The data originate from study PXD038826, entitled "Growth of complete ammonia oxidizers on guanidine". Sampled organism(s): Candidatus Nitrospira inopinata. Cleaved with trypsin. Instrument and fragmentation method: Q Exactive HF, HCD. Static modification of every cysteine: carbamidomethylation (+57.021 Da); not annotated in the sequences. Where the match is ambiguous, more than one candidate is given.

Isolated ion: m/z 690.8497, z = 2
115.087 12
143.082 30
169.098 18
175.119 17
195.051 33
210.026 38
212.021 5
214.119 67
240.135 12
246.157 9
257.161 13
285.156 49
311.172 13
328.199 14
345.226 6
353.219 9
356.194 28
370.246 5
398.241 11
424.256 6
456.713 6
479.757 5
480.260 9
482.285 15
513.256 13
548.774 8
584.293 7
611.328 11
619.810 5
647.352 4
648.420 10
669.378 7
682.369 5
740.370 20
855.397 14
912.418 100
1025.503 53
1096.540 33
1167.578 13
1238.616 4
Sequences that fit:
1. AAAAALGDEEHVAR, 99%
Mods: none
Chemical formula: C57H93N19O21
Explained intensity: 74%
Protein: Histidinol-phosphate aminotransferase (hisC, A0A0S4KQI1)
Interpreted peaks:
175.119  y1
246.157  y2
345.226  y3
482.285  y4
611.328  y5
740.370  y6
855.397  y7
912.418  y8
456.713  y8++
1025.503  y9
513.256  y9++
1096.540  y10
548.774  y10++
1167.578  y11
584.293  y11++
1238.616  y12
619.810  y12++
143.082  b2
214.119  b3
285.156  b4
356.194  b5
328.199  y3-NH3
115.087  a2
257.161  a4